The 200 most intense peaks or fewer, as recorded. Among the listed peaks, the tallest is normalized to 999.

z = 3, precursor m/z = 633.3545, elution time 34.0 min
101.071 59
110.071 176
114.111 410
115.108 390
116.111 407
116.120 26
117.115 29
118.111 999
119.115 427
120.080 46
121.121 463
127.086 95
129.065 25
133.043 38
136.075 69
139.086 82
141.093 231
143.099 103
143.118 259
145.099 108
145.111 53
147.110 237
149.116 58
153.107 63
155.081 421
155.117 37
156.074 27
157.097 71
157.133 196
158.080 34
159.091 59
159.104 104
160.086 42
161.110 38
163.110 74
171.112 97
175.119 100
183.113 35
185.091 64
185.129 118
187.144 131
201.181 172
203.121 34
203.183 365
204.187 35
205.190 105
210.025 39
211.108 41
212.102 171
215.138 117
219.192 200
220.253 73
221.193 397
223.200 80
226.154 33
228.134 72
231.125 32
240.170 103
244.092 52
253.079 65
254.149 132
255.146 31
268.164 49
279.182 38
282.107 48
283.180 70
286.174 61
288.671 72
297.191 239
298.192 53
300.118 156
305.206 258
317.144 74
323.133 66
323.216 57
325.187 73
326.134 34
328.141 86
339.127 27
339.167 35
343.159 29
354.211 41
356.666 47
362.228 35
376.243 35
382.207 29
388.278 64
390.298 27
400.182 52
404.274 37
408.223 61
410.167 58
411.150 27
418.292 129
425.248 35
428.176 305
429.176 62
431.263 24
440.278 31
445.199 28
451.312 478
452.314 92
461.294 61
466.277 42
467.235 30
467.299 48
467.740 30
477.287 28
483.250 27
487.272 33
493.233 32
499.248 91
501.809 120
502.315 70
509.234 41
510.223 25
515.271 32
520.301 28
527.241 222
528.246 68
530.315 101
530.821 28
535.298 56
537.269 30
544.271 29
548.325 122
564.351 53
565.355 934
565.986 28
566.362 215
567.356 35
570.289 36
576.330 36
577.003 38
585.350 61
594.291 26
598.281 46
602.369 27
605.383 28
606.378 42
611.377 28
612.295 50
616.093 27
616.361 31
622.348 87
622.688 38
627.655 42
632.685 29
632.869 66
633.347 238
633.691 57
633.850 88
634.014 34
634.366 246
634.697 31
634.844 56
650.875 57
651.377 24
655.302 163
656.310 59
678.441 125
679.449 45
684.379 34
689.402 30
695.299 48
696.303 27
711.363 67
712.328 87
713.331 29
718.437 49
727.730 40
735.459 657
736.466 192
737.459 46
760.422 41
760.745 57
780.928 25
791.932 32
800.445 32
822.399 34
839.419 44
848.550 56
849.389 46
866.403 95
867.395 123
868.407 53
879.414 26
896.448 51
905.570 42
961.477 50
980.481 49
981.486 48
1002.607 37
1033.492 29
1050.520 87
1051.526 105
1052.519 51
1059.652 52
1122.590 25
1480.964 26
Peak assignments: 451.31 (y1 +K(+304.21)) | 565.36 (y2 +N) | 283.18 (y2 2+) | 678.44 (y3 +I) | 735.46 (y4 +G) | 848.55 (y5 +I) | 905.57 (y6 +G) | 1002.61 (y7 +P) | 501.81 (y7 2+) | 1059.65 (y8 +G) | 530.32 (y8 2+) | 185.13 (b2 +LA) | 612.30 (b6) | 711.36 (b7 +V) | 839.42 (b8 +Q) | 896.45 (b9 +G) | 1050.52 (b11 +PG) | 548.33 (y2-NH3) | 718.44 (y4-NH3) | 800.45 (y13-NH3 2+) | 594.29 (b6-H2O) | 822.40 (b8-NH3) | 879.41 (b9-NH3) | 1033.49 (b11-NH3) | 157.13 (a2) | 212.10 (internal GPG) | 228.13 (internal GIG) | 268.16 (internal PGI) | 282.11 (internal PSD-H2O) | 300.12 (internal PSD) | 325.19 (internal GPGI) | 343.16 (internal DQV) | 382.21 (internal VQGP) | 428.18 (internal PSDQ) | 527.24 (internal PSDQV) | 655.30 (internal PSDQVQ) | 101.07 (imm Q) | 114.11 (reporter ion) | 115.11 (reporter ion) | 116.11 (reporter ion) | 116.12 (reporter ion) | 117.12 (reporter ion) | 118.11 (reporter ion) | 119.12 (reporter ion) | 121.12 (reporter ion) | 429.18 (internal PSDQ iso1) | 452.31 (y1 iso1) | 502.32 (y7 2+ iso1) | 528.25 (internal PSDQV iso1) | 530.82 (y8 2+ iso1) | 566.36 (y2 iso1) | 656.31 (internal PSDQVQ iso1) | 679.45 (y3 iso1) | 736.47 (y4 iso1) | 1051.53 (b11 iso1)
Peptide call: LAPSDQVQGPGIGINK(+304.21)
Posterior probability: 0.99
Alternative assignments: none in contention
Modifications: an iTRAQ 8-plex tag on K16; Molecular formula: C76[13C]7H140N23[15N]O26; Theoretical neutral mass: 1897.0576 Da; Precursor mass error: -8.4 ppm; Share of listed intensity explained: 47%; Bonds covered: 11 of 15; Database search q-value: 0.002; From protein: Aminopeptidase (C7M84_014558, A0A423ST31); Residues: 156-171; Species: Penaeus vannamei; Measured neutral mass: 1897.042 Da

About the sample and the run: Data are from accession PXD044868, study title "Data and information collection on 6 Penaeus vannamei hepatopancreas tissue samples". organism=Penaeus vannamei. Experimental condition: material: hepatopancreas; treatment: white spot syndrome virus infection; time: 12 h post infection. The sample was digested using trypsin. Instrument = Q Exactive HF.